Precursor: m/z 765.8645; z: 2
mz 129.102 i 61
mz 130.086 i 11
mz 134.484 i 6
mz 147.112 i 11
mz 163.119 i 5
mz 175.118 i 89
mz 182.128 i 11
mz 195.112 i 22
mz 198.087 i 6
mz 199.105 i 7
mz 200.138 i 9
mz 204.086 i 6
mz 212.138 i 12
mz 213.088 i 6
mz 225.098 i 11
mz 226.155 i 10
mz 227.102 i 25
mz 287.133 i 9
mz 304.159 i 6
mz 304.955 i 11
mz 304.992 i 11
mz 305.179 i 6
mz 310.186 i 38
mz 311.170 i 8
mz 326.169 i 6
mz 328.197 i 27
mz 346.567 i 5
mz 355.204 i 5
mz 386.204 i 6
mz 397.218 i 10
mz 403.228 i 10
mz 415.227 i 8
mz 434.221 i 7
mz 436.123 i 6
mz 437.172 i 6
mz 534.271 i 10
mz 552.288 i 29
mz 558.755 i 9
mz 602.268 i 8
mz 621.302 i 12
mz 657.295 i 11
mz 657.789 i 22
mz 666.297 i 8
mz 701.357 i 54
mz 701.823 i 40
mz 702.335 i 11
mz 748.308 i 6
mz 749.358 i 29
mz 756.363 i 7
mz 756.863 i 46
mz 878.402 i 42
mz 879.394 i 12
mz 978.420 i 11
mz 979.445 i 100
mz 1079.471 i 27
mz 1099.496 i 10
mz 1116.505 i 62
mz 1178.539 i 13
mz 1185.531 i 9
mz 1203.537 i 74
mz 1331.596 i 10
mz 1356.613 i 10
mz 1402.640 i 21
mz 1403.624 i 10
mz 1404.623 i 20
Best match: KAQSHTEQSMVER [confident]
Modified residues: none
Molecular formula: C61H103N21O23S
Calculated mass: 1529.7256 Da
Precursor mass error: -7.3 ppm
Explained intensity: 65%
Bonds covered: 12 of 12
Protein's organism: Mus musculus
Order taken from the database: none
Peak annotations:
y1	175.118
b2-18	182.128
b2	200.138
internal SH	225.098
y2-17	287.133
y2	304.159
b3-18	310.186
b3-17	311.170
b3	328.197
y3-17	386.204
b4-18	397.218
y3	403.228
b4	415.227
y4	534.271
b5	552.288
y9(2+)	558.755
y10(2+)	602.268
y5	621.302
y11-18(2+)	657.295
y11-17(2+)	657.789
y11(2+)	666.297
y12(2+)	701.823
y6	749.358
p-18(2+)	756.863
y7	878.402
y8	979.445
y9	1116.505
y10-18	1185.531
y10	1203.537
y11	1331.596
b12	1356.613
y12	1402.640

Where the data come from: Taxon: Mus musculus. The sample: material: male germ cells; fraction: fraction 1. The digesting enzyme was trypsin. Instrument: Q Exactive HF; fragmentation: HCD.